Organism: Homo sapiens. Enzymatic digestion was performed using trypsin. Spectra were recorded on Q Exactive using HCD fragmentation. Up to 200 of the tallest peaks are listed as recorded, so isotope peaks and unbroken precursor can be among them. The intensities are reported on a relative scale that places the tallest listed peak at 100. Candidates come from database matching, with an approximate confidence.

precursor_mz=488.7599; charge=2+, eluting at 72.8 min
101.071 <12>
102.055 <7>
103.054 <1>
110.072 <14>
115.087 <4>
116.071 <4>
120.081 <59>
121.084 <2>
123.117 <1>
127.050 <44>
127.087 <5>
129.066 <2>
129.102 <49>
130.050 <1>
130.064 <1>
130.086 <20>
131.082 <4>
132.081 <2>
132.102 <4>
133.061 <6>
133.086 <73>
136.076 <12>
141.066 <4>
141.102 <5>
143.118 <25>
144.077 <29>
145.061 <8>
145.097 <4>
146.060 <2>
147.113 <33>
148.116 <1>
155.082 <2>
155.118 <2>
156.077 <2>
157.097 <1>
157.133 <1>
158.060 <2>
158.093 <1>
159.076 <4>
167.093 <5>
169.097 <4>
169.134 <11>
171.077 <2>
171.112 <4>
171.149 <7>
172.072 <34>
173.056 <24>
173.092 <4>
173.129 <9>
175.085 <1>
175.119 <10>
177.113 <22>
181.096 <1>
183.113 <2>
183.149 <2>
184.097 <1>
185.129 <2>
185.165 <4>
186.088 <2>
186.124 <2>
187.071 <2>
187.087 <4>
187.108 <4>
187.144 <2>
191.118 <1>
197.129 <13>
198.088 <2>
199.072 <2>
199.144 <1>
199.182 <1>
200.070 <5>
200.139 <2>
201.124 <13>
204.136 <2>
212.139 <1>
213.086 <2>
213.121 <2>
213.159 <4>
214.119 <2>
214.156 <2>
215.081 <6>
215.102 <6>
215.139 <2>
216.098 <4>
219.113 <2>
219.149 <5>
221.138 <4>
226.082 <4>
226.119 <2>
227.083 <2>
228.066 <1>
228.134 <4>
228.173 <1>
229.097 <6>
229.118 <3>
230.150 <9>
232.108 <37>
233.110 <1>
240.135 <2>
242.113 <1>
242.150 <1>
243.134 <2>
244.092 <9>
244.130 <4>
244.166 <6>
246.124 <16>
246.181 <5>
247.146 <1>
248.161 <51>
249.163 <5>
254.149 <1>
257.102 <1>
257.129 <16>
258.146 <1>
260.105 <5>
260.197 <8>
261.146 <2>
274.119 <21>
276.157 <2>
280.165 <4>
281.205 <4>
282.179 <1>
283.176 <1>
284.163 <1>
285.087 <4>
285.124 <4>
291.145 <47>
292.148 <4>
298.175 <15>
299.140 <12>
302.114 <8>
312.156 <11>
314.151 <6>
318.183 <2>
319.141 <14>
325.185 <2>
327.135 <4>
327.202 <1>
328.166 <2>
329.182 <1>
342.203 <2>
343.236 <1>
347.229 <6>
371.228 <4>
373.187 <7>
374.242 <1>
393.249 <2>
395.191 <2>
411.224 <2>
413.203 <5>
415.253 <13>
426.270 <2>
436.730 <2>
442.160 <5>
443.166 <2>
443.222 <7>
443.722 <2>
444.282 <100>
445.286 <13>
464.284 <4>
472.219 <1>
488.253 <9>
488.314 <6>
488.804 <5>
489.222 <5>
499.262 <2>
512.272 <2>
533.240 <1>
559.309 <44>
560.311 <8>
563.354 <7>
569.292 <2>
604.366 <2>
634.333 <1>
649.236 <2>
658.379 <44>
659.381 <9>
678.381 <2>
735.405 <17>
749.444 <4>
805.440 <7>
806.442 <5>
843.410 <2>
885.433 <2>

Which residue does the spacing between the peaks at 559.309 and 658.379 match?
That is a gap of 99.070, so it matches valine (V) (residue mass 99.068).

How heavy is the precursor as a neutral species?
975.505 Da, calculated as (m/z − 1.00728) × 2.

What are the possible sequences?
[Carbamidomethyl]-NFVDPVTK
Confidence: 85%
Lower-ranked matches: none found

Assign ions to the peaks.
444.282 -> y4 | 120.081 -> imm(F) | 248.161 -> y2 | 129.102 -> y1-H2O | 291.145 -> a2 | 559.309 -> y5 | 658.379 -> y6 | 172.072 -> b1 | 147.113 -> y1 | 144.077 -> a1 | 130.086 -> y1-NH3 | 298.175 -> int. PVT | 319.141 -> b2 | 445.286 -> y4 iso1 | 312.156 -> int. VDP | 659.381 -> y6 iso1 | 230.150 -> y2-H2O | 560.311 -> y5 iso1 | 302.114 -> b2-NH3 | 805.440 -> y7 | 347.229 -> y3 | 413.203 -> int. DPVT | 806.442 -> y7 iso1 | 249.163 -> y2 iso1 | 292.148 -> a2 iso1 | 280.165 -> int. PVT-H2O | 426.270 -> y4-H2O | 411.224 -> int. VDPV | 121.084 -> imm(F) iso1 | 533.240 -> b4 | 148.116 -> y1 iso1

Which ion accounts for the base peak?
The ion at m/z 444.282 is y4, corresponding to the last 4 residues (PVTK), charge 1+.